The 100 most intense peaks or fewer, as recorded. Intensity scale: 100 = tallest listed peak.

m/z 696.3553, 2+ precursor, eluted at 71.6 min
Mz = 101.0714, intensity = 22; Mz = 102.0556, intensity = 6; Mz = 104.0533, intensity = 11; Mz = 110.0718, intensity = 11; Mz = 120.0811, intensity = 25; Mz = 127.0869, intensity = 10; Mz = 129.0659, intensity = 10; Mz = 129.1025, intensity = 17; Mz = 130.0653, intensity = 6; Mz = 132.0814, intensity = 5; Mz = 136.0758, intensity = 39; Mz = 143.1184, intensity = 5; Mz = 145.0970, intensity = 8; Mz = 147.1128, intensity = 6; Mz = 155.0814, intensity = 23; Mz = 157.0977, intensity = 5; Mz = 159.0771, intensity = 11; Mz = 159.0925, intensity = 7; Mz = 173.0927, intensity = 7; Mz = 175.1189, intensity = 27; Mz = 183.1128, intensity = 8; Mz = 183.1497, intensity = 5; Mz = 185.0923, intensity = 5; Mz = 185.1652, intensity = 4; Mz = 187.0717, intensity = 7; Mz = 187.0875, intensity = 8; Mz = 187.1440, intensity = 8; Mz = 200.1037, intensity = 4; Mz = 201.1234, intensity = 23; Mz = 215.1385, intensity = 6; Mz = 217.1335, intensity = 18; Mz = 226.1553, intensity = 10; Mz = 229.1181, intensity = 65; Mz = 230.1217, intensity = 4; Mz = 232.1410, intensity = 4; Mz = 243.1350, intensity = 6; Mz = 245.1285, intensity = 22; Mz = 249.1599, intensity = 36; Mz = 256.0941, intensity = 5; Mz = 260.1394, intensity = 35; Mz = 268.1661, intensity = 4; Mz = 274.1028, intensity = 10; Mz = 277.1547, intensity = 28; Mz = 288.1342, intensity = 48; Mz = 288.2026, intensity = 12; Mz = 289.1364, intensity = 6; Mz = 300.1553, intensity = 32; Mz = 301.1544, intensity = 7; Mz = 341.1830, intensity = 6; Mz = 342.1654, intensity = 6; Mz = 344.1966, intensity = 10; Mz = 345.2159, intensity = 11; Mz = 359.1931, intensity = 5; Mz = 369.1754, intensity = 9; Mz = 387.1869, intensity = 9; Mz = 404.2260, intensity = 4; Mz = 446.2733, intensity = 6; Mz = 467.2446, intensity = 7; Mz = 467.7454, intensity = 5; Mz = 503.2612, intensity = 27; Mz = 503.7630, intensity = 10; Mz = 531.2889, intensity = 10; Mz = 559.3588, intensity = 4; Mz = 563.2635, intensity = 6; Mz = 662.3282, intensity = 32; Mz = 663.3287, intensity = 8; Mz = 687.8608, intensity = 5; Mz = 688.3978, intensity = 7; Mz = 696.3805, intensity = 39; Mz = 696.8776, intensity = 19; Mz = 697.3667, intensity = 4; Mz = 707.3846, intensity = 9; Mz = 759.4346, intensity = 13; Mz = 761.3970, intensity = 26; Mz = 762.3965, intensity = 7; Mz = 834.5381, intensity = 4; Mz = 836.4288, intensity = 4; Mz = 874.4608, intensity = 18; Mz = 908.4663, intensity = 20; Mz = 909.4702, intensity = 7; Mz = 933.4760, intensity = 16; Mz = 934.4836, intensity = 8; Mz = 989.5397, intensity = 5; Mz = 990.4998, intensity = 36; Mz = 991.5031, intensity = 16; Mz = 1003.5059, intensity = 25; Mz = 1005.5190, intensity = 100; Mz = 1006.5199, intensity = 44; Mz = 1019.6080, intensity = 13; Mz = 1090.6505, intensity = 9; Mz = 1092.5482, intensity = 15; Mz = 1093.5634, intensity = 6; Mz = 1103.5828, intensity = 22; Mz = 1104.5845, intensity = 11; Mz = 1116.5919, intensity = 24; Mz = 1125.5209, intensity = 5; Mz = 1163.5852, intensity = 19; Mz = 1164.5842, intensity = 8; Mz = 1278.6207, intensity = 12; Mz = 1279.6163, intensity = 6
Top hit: IDASPFVMNELR (confidence 99%)
Modified residues: none
Elemental formula: C61H98N16O19S
Calculated monoisotopic mass: 1390.6915 Da
Matched intensity: 42%
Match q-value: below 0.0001
Protein: Type VI secretion system-associated protein (MXAN_4802, Q1D310)
Protein positions: 196-207
Taxon: Myxococcus xanthus
Peaks accounted for:
* 1005.5190 = y8
* 229.1181 = b2
* 1006.5199 = y8 13C
* 662.3282 = y5
* 300.1553 = b3
* 503.2612 = y8^2
* 175.1189 = y1
* 761.3970 = y6
* 120.0811 = F immonium
* 201.1234 = a2
* 908.4663 = y7
* 1163.5852 = y10
* 1092.5482 = y9
* 288.2026 = y2
* 1278.6207 = y11
* 104.0533 = M immonium
* 274.1028 = int DAS
* 344.1966 = int PFV
* 503.7630 = y8^2 13C
* 531.2889 = y4
* 387.1869 = b4
* 369.1754 = b4-18
* 1164.5842 = y10 13C
* 663.3287 = y5 13C
* 762.3965 = y6 13C
* 909.4702 = y7 13C
* 1279.6163 = y11 13C
* 102.0556 = E immonium
* 256.0941 = int DAS-18
* 359.1931 = a4
* 230.1217 = b2 13C
Another precursor seems to contribute: YLIEDAELTIGR/2 at m/z 696.87, with y2 232.1410, b2 277.1547, y4 446.2733, y5 559.3588, y6 688.3978, y7 759.4346, y8 874.4608, y9 1003.5059, y10 1116.5919

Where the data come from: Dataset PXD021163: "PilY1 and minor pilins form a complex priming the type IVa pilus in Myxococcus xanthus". The material is from Myxococcus xanthus DK 1622. Experimental condition: strain: DK1622 derivative. Proteins were proteolysed with trypsin. What were the spectra measured on? Q Exactive.